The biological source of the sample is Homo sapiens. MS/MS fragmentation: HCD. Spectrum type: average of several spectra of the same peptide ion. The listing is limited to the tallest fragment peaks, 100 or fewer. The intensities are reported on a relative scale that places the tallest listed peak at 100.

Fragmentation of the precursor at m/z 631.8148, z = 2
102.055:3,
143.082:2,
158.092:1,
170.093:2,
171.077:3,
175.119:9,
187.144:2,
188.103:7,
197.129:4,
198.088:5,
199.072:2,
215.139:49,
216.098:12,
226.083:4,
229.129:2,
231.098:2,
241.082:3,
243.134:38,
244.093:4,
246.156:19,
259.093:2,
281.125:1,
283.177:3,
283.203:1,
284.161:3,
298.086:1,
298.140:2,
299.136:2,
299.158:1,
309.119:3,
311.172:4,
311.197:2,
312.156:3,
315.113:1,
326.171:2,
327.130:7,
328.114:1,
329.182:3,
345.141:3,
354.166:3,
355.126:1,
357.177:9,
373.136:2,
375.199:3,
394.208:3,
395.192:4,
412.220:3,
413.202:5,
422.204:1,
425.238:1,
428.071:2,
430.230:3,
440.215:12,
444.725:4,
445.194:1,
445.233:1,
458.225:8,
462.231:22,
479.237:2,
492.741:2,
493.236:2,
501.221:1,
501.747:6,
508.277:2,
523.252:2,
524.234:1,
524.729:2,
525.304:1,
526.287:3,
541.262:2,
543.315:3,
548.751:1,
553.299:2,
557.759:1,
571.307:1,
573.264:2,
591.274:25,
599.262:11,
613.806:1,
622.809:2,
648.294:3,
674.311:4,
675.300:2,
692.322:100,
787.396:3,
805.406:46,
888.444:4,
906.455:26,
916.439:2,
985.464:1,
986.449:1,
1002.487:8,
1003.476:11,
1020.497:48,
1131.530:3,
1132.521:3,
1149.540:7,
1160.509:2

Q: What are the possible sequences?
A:
1. LENTLTESEAR 0.99

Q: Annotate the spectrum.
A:
m/z 175.119: y(1)+
m/z 246.156: y(2)+
m/z 375.199: y(3)+
m/z 462.231: y(4)+
m/z 591.274: y(5)+
m/z 692.322: y(6)+
m/z 805.406: y(7)+
m/z 906.455: y(8)+
m/z 1020.497: y(9)+
m/z 1149.540: y(10)+
m/z 243.134: b(2)+
m/z 357.177: b(3)+
m/z 458.225: b(4)+
m/z 571.307: b(5)+
m/z 158.092: y(1)-NH3+
m/z 229.129: y(2)-NH3+
m/z 573.264: y(5)-H2O+
m/z 674.311: y(6)-H2O+
m/z 675.300: y(6)-NH3+
m/z 787.396: y(7)-H2O+
m/z 444.725: y(8)-H2O++
m/z 1002.487: y(9)-H2O+
m/z 1003.476: y(9)-NH3+
m/z 501.747: y(9)-H2O++
m/z 1131.530: y(10)-H2O+
m/z 1132.521: y(10)-NH3+
m/z 440.215: b(4)-H2O+
m/z 553.299: b(5)-H2O+
m/z 215.139: a(2)+
m/z 329.182: a(3)+
m/z 430.230: a(4)+
m/z 543.315: a(5)+
m/z 622.809: precursor-H2O++
m/z 188.103: internal-NT-CO
m/z 198.088: internal-NT-H2O
m/z 216.098: internal-NT
m/z 226.083: internal-EN-H2O
m/z 231.098: internal-TE
m/z 244.093: internal-EN
m/z 327.130: internal-ENT-H2O
m/z 345.141: internal-ENT
m/z 445.233: internal-TLTE
m/z 102.055: imm(E)

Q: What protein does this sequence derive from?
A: Keratin, type I cuticular Ha1 (KRT31, Q15323), residues 296 to 306; number of other genes with the same peptide: 3.

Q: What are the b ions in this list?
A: b2, b3, b4 and b5.

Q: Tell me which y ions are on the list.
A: y1, y2, y3, y4, y5, y6, y7, y8, y9 and y10.